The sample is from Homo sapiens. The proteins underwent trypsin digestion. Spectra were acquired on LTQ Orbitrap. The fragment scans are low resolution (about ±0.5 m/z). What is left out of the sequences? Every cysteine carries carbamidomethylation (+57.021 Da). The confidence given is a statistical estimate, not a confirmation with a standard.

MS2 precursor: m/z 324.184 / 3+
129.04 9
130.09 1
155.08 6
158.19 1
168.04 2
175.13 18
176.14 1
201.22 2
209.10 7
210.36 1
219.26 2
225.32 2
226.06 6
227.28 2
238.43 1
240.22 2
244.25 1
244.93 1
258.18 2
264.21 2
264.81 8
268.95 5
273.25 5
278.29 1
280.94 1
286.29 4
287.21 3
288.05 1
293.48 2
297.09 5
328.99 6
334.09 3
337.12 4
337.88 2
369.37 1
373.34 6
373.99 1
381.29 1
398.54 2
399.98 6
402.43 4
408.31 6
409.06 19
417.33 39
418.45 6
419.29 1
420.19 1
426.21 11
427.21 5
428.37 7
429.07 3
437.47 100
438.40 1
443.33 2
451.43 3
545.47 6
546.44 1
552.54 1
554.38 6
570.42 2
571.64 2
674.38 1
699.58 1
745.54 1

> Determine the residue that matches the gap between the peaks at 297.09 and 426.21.
The gap is 129.12, which matches glutamate (E), residue mass 129.04.

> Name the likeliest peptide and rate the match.
PGAAEKIER (99%)

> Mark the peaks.
* 155.08 = b2
* 175.13 = y1
* 226.06 = b3
* 297.09 = b4
* 373.34 = y6++
* 409.06 = y7++
* 417.33 = y3
* 418.45 = y3 isotope
* 426.21 = b5
* 437.47 = y8++
* 545.47 = y4
* 546.44 = y4 isotope
* 554.38 = b6

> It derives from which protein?
Septin-2 (SEPTIN2, Q15019), residues 69 to 77.

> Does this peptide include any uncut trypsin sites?
Count: 1. Location: after K6.

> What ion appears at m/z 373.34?
The annotation at m/z 373.34 is y6++, which stands for the last 6 residues (AEKIER), charge 2+.